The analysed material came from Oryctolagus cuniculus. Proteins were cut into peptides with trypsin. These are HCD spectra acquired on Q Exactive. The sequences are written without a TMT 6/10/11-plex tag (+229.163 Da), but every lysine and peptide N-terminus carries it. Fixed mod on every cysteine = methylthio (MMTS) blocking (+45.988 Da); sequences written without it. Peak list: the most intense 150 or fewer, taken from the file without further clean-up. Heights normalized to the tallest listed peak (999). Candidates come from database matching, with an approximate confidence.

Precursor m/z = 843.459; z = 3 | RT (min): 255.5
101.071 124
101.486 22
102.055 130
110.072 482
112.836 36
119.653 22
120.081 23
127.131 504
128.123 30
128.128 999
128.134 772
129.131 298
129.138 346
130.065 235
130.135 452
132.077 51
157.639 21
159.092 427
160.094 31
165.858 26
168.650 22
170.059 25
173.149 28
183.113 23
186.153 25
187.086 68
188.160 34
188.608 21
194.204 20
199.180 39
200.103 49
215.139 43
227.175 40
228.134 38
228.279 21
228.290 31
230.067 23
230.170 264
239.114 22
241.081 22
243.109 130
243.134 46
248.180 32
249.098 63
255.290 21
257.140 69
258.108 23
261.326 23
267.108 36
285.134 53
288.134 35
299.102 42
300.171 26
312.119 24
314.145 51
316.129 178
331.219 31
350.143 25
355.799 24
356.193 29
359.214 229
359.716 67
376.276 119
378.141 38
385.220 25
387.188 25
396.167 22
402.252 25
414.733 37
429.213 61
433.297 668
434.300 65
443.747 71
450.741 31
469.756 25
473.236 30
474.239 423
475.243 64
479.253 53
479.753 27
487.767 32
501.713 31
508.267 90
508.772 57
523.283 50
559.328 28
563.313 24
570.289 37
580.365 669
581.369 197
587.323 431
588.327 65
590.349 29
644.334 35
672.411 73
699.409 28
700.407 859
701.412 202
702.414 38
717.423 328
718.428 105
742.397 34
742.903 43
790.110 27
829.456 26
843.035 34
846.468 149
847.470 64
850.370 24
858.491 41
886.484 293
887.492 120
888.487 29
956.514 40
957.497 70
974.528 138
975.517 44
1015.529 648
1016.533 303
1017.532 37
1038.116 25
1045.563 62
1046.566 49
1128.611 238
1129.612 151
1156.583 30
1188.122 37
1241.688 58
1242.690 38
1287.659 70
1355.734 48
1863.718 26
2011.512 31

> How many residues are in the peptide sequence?
It has 17 residues.

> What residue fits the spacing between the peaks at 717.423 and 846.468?
Observed difference: 129.045. Matching residue: glutamate (E). Residue mass: 129.043.

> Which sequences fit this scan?
EDLIWELLNQAQEHFGK, 99%

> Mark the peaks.
101.071 = Imm-Q | 102.055 = Imm-E | 110.072 = Imm-H | 120.081 = Imm-F | 127.131 = reporter | 128.123 = reporter | 128.128 = reporter | 128.134 = reporter | 129.131 = reporter | 129.138 = reporter | 130.135 = reporter | 159.092 = Imm-W | 160.094 = Imm-W isotope | 199.180 = int LI-CO | 200.103 = int QA | 215.139 = int EL-CO | 227.175 = int LI | 228.134 = int LN | 230.170 = intact tag | 239.114 = int EH-CO | 243.109 = int NQ | 243.134 = int EL | 249.098 = int EH-H2O | 257.140 = int HF-CO | 258.108 = int QE | 267.108 = int EH | 285.134 = int HF | 288.134 = int WE-CO | 300.171 = int IW | 314.145 = int NQA | 316.129 = int WE | 331.219 = a1 | 356.193 = int LNQ | 359.214 = b1 | 376.276 = y1 | 414.733 = y5-H2O 2+ | 429.213 = int IWE | 433.297 = y2 | 434.300 = y2 isotope | 474.239 = b2 | 475.243 = b2 isotope | 479.253 = y6-NH3 2+ | 479.753 = y6-NH3 2+ isotope | 487.767 = y6 2+ | 523.283 = y7 2+ | 559.328 = a3 | 580.365 = y3 | 581.369 = y3 isotope | 587.323 = b3 | 588.327 = b3 isotope | 644.334 = y9 2+ | 672.411 = a4 | 699.409 = y4-H2O | 700.407 = b4 | 701.412 = b4 isotope | 702.414 = b4 2nd isotope | 717.423 = y4 | 718.428 = y4 isotope | 846.468 = y5 | 847.470 = y5 isotope | 858.491 = a5 | 886.484 = b5 | 887.492 = b5 isotope | 956.514 = y6-H2O | 957.497 = y6-NH3 | 974.528 = y6 | 1015.529 = b6 | 1016.533 = b6 isotope | 1017.532 = b6 2nd isotope | 1045.563 = y7 | 1046.566 = y7 isotope | 1128.611 = b7 | 1129.612 = b7 isotope | 1156.583 = y8-NH3 | 1241.688 = b8 | 1242.690 = b8 isotope | 1287.659 = y9 | 1355.734 = b9

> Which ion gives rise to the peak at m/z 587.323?
m/z 587.323 is labelled b3, which refers to the first 3 residues (EDL), charge 1+.